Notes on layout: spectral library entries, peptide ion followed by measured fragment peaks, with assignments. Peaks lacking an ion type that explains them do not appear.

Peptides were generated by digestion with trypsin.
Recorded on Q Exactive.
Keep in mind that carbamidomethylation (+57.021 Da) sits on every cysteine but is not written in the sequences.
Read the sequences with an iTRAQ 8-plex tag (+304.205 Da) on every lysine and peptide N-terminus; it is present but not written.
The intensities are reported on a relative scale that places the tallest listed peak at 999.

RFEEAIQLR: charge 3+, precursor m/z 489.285
101.071 = 444 (imm Q)
102.055 = 339 (imm E)
112.087 = 290 (imm R-NH3)
158.092 = 427 (y1-NH3)
175.119 = 999 (y1)
231.160 = 83 (b1^2)
271.177 = 119 (y2-NH3)
369.215 = 243 (b3^2)
399.237 = 94 (y3-NH3)
416.261 = 143 (y3)
433.735 = 657 (b4^2)
469.254 = 689 (b5^2)
525.795 = 280 (b6^2)
529.343 = 152 (y4)
589.821 = 230 (b7^2)
591.351 = 131 (b2-NH3)
600.383 = 396 (y5)
646.365 = 105 (b8^2)
729.419 = 346 (y6)
937.497 = 317 (b5)
1005.533 = 102 (y8)
1050.589 = 92 (b6)
Match probability: 99%

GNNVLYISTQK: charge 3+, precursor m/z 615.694
101.071 = 95 (imm Q)
136.076 = 999 (imm Y)
305.209 = 269 (whole tag)
362.228 = 53 (b1)
451.314 = 672 (y1)
476.270 = 121 (b2)
562.338 = 105 (y2-NH3)
579.369 = 54 (y2)
590.314 = 718 (b3)
619.365 = 126 (y8-H2O^2)
661.386 = 120 (a4)
680.415 = 109 (y3)
689.382 = 601 (b4)
767.450 = 256 (y4)
774.476 = 43 (a5)
802.467 = 552 (b5)
965.532 = 201 (b6)
1043.589 = 53 (y6)
Match probability: 99%